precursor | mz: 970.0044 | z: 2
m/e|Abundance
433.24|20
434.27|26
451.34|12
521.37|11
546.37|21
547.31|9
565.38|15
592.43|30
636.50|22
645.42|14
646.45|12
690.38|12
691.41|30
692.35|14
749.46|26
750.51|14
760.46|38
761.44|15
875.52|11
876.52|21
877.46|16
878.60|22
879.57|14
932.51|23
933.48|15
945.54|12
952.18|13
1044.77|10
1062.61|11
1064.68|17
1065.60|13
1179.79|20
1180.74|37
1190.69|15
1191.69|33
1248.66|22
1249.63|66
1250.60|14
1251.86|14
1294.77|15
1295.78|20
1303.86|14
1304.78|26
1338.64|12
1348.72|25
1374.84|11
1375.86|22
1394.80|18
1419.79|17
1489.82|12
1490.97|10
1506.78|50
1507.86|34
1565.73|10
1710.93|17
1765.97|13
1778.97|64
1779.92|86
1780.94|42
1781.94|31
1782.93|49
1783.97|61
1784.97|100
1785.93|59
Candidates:
1. [+304.2071]-ESAVGQMGWSGGLSLR (90%)
Modifications: a TMTpro tag on the N-terminus; Elemental formula: C77[13C]7H136N22[15N]2O26S; Precursor mass error: -0.6 ppm; Intensity explained: 18%; Cleavages seen: 9 of 15; Protein: 182 kDa tankyrase-1-binding protein (TNKS1BP1, Q9C0C2); Protein's organism: Homo sapiens; Neutral mass: 1937.994 Da; Order not fixed by the main ion series: W9-G11, G12-R16
Explained peaks: b1 434.27 | b2 521.37 | b3 592.43 | b4 691.41 | b4 isotope 692.35 | y8 875.52 | b6 876.52 | y9 932.51 | y9 isotope 933.48 | b8 1064.68 | b8 isotope 1065.60 | y11 1191.69 | y12 1248.66 | b11 1394.80

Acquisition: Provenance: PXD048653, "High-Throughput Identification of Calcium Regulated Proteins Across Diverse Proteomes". This one is from Homo sapiens. Conditions of this sample: strain: HEK293T; material: cell lysate, soluble fraction after heating; treatment: thermal gradient 42-62 °C (PISA); fraction: 3. The digestion used trypsin. Measured on Orbitrap Eclipse (CID). Low-resolution MS/MS; allow 0.5 m/z on fragment masses.